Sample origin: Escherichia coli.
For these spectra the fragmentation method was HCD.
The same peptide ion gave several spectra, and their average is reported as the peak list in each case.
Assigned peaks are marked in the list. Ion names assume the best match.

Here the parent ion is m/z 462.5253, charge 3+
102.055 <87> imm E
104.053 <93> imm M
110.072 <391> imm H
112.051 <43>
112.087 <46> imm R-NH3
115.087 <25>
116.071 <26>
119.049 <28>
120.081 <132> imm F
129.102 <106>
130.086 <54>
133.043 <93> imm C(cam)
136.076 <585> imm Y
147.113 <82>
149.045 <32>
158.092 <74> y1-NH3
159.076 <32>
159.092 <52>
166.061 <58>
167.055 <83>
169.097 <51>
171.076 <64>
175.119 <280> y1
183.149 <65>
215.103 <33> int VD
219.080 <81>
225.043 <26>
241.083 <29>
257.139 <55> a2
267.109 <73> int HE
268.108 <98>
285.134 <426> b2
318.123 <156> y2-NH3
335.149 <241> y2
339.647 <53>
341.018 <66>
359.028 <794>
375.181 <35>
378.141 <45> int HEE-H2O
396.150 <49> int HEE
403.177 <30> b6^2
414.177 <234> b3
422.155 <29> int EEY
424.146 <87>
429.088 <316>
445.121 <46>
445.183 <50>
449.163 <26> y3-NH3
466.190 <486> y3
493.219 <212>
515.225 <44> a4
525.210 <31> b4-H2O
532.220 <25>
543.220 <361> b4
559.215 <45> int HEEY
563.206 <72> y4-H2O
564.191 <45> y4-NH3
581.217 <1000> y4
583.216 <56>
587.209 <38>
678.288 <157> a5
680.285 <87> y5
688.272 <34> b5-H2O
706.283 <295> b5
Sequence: FHEEYVDMC[+57.0215]R
How sure: very strong
Elemental formula: C59H84N16O19S2 | Backbone bonds with an ion: 8 of 9